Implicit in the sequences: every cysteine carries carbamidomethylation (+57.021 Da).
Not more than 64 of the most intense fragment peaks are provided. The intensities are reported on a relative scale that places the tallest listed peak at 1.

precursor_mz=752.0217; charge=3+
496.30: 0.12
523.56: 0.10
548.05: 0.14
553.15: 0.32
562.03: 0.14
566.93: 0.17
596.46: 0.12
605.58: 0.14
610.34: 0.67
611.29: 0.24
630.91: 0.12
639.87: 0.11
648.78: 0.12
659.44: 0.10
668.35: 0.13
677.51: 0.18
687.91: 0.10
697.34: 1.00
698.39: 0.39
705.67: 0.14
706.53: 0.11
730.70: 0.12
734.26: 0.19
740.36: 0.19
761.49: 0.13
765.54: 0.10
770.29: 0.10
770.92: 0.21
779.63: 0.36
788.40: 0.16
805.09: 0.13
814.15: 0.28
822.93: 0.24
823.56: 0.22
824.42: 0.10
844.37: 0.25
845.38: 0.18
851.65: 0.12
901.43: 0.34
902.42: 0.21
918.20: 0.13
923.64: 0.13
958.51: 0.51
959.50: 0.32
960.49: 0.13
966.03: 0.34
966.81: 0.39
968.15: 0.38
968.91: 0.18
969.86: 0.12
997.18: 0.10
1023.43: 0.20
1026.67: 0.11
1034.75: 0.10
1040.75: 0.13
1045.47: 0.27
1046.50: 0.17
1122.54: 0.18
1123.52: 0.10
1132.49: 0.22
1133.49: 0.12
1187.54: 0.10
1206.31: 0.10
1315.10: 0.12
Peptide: VSSTRGSLGGGYSSGGFSGGSFSR
Reliability: 99%
Competing matches: none found
Modifications: none
Calculated monoisotopic mass: 2253.0410 Da
Precursor mass error: +1.0 ppm
Explained intensity: 55%
Source protein: Keratin, type I cytoskeletal 10 (Krt10, P02535)
Position in protein: 28-51
Taxon: Mus musculus
Neutral mass: 2253.043 Da
Residues whose order the peaks leave open: V1-S2, S3-L8, G9-Y12
Ions assigned: 697.34: y7+, 610.34: y6+, 958.51: y10+, 698.39: y7+ 13C, 779.63: b17++, 901.43: y9+, 553.15: y5+, 1045.47: y11+, 844.37: y8+, 611.29: y6+ 13C, 822.93: b18++, 1132.49: y12+, 677.51: b15++, 1122.54: b12+, 566.93: y12++, 1046.50: y11+ 13C, 788.40: b8+, 562.03: b12++, 605.58: b13++, 923.64: b21++, 1040.75: b23++, 648.78: b14++ or y13++, 496.30: y4+, 1133.49: y12+ 13C, 851.65: b19++, 596.46: b13-H2O++, 997.18: b22++, 1123.52: b12+ 13C, 1034.75: y22++

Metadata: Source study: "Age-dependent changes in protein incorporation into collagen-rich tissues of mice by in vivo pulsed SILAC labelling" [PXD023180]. The biological source of the sample is Mus musculus. Bone/cartilage: DTT/IAA, 4 M GuHCl, trypsin; plasma and cryomilled skin: urea/SDS extraction, methanol/chloroform precipitation, trypsin; C18 SPE. Nano-LC (50 cm EASY-Spray, 60 min gradient) on Orbitrap Fusion Lumos or Q Exactive HF. Enzymatic digestion was performed using trypsin. The peptide ions were fragmented by CID. Fragments were measured at unit resolution, so match them within 0.5 m/z.